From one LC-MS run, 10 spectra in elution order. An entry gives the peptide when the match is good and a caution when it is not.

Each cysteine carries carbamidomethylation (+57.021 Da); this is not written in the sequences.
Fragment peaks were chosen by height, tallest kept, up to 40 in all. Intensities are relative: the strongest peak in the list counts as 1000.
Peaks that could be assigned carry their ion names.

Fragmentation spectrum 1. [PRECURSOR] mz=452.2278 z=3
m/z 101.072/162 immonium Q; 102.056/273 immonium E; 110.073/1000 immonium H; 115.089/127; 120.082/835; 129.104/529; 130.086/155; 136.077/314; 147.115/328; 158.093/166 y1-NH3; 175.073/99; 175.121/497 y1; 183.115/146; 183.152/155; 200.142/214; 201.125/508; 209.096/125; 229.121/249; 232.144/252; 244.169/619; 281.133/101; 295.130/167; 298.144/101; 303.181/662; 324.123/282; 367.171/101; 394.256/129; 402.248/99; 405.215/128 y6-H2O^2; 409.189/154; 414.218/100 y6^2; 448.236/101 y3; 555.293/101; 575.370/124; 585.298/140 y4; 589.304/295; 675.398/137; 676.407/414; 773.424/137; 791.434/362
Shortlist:
  DNQGIELHCIR (low)
  KYECELENLR as its M+1 isotope (very low)
The evidence is split between these peptides.
Precursor neutral mass: 1353.662 Da

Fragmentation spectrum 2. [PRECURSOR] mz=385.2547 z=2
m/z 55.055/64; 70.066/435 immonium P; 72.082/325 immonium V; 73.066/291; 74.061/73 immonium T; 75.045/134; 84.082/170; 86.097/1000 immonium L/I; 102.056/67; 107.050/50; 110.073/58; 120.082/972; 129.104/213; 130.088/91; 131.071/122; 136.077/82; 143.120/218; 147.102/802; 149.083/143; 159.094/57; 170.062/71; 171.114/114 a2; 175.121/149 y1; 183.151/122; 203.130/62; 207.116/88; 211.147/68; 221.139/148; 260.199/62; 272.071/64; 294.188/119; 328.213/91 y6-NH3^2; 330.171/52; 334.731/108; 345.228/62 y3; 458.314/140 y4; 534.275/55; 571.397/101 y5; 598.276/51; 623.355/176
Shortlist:
  PTLIAVR (low)
Precursor neutral mass: 768.495 Da

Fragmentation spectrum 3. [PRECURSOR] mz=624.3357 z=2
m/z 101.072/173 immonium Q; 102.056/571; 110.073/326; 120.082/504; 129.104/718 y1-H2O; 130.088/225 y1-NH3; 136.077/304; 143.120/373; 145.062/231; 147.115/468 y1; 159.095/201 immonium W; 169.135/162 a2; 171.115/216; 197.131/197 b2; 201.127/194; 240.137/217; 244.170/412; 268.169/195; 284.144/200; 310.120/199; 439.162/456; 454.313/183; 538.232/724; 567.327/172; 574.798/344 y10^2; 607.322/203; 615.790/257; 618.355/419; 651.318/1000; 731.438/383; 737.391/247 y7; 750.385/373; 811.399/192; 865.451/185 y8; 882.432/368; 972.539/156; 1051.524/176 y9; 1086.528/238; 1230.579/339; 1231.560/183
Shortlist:
  VPWQGTMTLSK (very high)
Modifications: none | Matched intensity: 24% | Backbone bonds with an ion: 5 of 10 | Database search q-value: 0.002 | From protein: Cystatin-C (CST3, P01034) | Precursor neutral mass: 1246.657 Da

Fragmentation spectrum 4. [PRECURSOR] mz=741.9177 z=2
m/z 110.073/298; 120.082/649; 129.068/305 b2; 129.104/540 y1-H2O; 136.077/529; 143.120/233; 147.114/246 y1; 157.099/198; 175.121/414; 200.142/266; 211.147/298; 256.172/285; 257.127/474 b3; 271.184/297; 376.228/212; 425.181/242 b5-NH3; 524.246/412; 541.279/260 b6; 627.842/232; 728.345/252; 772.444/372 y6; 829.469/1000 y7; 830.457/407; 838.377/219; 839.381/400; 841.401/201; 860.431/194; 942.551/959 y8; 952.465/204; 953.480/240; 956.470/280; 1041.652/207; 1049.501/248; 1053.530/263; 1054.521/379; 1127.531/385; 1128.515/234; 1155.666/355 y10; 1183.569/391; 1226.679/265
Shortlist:
  GAQANVIGPWIQTK (very high)
Modifications: none | Matched intensity: 34% | Backbone bonds with an ion: 7 of 13 | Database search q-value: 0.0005 | From protein: Alpha-actinin-1 (ACTN1, P12814) | Precursor neutral mass: 1481.821 Da

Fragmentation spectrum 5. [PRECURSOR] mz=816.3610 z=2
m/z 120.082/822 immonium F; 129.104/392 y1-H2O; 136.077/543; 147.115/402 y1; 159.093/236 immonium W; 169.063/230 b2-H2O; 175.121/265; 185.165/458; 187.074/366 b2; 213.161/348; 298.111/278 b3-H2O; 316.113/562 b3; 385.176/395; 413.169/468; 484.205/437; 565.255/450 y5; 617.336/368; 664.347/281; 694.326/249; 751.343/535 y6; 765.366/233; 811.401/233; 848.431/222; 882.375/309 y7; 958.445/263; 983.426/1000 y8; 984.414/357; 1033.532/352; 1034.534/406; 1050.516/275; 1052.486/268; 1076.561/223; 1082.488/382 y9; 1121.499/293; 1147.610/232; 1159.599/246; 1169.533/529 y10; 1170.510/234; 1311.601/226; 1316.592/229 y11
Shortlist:
  EGEFSVTMWSSDEK (very high)
Modifications: none | Matched intensity: 46% | Backbone bonds with an ion: 9 of 13 | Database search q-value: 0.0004 | From protein: Transcriptional repressor protein YY1 (YY1, P25490) | Precursor neutral mass: 1630.707 Da

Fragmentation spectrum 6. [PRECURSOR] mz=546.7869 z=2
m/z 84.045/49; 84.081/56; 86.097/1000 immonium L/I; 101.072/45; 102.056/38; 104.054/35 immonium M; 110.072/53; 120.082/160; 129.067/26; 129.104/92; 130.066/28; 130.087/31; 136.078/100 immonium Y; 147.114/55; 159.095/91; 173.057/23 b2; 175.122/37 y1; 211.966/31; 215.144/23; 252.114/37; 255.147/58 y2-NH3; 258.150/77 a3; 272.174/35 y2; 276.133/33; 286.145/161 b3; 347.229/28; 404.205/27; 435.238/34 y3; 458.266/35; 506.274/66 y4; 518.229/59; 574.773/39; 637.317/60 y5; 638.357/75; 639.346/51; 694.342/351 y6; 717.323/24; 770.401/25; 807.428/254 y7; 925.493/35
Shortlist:
  DGILGMAYPR (very high)
Modifications: none | Matched intensity: 65% | Backbone bonds with an ion: 8 of 9 | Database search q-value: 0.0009 | From protein: Cathepsin D (CTSD, P07339) | Precursor neutral mass: 1091.559 Da

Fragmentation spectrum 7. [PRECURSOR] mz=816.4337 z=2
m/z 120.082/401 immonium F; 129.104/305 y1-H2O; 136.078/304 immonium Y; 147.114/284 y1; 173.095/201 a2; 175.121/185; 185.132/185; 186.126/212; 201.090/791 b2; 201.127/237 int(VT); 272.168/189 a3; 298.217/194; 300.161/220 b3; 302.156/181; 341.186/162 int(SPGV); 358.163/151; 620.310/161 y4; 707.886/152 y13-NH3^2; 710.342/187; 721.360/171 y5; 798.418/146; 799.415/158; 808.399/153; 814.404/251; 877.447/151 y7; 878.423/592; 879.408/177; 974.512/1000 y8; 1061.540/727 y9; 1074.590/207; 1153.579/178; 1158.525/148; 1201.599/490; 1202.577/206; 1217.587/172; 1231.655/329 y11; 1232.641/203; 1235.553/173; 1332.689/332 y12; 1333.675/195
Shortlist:
  AEVTGLSPGVTYYFK (very high)
Modifications: none | Matched intensity: 56% | Backbone bonds with an ion: 9 of 14 | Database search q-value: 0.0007 | From protein: Fibronectin (FN1, P02751) | Precursor neutral mass: 1630.853 Da

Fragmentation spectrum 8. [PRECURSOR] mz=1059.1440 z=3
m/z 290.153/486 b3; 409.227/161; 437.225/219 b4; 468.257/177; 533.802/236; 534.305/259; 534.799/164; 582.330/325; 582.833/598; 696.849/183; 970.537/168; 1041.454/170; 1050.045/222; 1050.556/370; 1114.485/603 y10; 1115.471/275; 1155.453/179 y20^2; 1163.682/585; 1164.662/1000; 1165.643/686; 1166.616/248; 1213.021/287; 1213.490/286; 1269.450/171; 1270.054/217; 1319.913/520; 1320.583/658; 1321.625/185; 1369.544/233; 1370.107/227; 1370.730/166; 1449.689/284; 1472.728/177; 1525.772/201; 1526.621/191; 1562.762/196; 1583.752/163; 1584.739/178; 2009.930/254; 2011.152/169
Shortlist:
  AAFFVTLDETEEGYRSEDPDTSMDSYAK as its M+1 isotope (very low)
Precursor neutral mass: 3174.410 Da (M+1 peak)

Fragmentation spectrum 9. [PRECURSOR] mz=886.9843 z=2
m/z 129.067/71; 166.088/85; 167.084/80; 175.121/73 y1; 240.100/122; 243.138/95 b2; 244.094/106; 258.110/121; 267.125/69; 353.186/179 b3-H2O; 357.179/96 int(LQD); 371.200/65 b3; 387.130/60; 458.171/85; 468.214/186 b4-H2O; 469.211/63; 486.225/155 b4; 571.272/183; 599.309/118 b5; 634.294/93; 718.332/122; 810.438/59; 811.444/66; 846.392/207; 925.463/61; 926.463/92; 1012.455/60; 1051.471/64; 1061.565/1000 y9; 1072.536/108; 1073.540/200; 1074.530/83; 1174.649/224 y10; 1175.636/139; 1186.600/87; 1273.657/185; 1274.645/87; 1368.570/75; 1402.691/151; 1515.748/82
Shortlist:
  ELQDIIPFGNNPIFR (high)
Modifications: none | Matched intensity: 42% | Backbone bonds with an ion: 6 of 14 | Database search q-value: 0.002 | From protein: Delta(24)-sterol reductase (DHCR24, Q15392) | Precursor neutral mass: 1771.954 Da

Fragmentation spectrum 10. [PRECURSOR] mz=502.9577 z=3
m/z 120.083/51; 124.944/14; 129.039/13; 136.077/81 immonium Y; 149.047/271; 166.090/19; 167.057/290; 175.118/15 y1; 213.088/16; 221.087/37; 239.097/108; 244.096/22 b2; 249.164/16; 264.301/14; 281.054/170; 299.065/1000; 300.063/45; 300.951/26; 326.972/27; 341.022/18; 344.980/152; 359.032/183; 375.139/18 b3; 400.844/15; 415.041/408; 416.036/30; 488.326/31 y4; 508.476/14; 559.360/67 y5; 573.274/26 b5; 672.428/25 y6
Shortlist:
  DQMVVVYLASLIR (high)
Modifications: none | Matched intensity: 9% | Backbone bonds with an ion: 7 of 12 | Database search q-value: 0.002 | From protein: 26S proteasome non-ATPase regulatory subunit 7 (PSMD7, P51665) | Precursor neutral mass: 1505.851 Da

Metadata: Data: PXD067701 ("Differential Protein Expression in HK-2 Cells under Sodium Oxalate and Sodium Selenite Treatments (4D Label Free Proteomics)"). Sample species: Homo sapiens. Sample conditions: strain: HK-2; material: cells; treatment: sodium oxalate. Cleavage enzyme: trypsin. Note that the data were acquired on Q Exactive with HCD fragmentation.